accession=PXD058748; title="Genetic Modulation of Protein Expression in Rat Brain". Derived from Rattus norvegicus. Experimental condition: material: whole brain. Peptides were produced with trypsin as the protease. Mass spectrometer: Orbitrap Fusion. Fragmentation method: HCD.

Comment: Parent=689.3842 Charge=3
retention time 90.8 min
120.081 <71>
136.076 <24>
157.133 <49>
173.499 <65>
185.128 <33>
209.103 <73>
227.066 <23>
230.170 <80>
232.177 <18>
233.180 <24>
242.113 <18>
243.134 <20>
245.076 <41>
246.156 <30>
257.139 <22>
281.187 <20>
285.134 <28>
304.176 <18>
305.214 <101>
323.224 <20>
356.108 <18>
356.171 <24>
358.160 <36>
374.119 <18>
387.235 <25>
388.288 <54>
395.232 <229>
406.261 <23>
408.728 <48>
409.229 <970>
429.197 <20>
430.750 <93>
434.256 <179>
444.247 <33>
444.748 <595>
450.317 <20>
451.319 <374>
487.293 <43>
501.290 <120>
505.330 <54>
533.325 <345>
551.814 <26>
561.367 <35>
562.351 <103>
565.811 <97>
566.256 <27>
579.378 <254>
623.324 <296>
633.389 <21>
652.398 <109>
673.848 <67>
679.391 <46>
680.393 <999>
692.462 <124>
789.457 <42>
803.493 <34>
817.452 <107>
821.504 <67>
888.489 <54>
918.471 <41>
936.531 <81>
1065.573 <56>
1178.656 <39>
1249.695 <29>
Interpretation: (tmtpro)-EVFHALEDELQK(tmtpro)
Certainty: 0.99
Monoisotopic mass: 2065.1341 Da; Mass error: -1.6 ppm; Cleavages seen: 11 of 11; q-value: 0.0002; Organism: Rattus norvegicus; Order not shown by the fragments: none
Annotation: {"immonium F": 120.081, "int AL-CO": 157.133, "int AL": 185.128, "int HA": 209.103, "int ED-H2O": 227.066, "int LE": 243.134, "int ED": 245.076, "int FH-CO": 257.139, "int FH": 285.134, "tag ion": 305.214, "int EDE-H2O": 356.108, "int FHA": 356.171, "int LED": 358.160, "int EDE": 374.119, "a1+": 406.261, "b4++": 409.229, "int ALED": 429.197, "b1+": 434.256, "b5++": 444.748, "y1+": 451.319, "b6++": 501.290, "a2+": 505.330, "b2+": 533.325, "y2-H2O+": 561.367, "y2-NH3+": 562.351, "b7++": 565.811, "y2+": 579.378, "b8++": 623.324, "a3+": 652.398, "b3+": 680.393, "y3+": 692.462, "a4+": 789.457, "y4-H2O+": 803.493, "b4+": 817.452, "y4+": 821.504, "b5+": 888.489, "y5+": 936.531, "y6+": 1065.573, "y7+": 1178.656, "y8+": 1249.695}